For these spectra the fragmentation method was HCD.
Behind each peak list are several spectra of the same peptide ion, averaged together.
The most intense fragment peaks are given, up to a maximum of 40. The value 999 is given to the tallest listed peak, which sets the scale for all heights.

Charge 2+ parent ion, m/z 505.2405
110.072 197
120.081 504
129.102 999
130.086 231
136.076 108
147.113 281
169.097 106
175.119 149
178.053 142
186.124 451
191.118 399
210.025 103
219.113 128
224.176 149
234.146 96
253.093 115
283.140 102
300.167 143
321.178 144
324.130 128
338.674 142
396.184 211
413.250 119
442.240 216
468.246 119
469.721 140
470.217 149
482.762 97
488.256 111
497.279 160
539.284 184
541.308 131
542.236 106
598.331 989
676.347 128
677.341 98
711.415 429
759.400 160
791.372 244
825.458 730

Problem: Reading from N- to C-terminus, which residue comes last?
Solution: Lysine, written K.

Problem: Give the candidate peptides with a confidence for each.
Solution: AFDHAFSSK
ID confidence: almost certain, 99%
Competing matches: none found

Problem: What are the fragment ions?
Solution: 147.11 (y_1) | 234.15 (y_2) | 321.18 (y_3) | 468.25 (y_4) | 539.28 (y_5) | 676.35 (y_6) | 338.67 (y_6^2+) | 791.37 (y_7) | 396.18 (y_7^2+) | 469.72 (y_8^2+) | 219.11 (b_2) | 542.24 (b_5) | 129.10 (y_1-18) | 130.09 (y_1-17) | 191.12 (a_2) | 324.13 (int DHA) | 110.07 (Imm-H) | 120.08 (Imm-F) | 470.22 (y_8^2+ iso1) | 677.34 (y_6 iso1)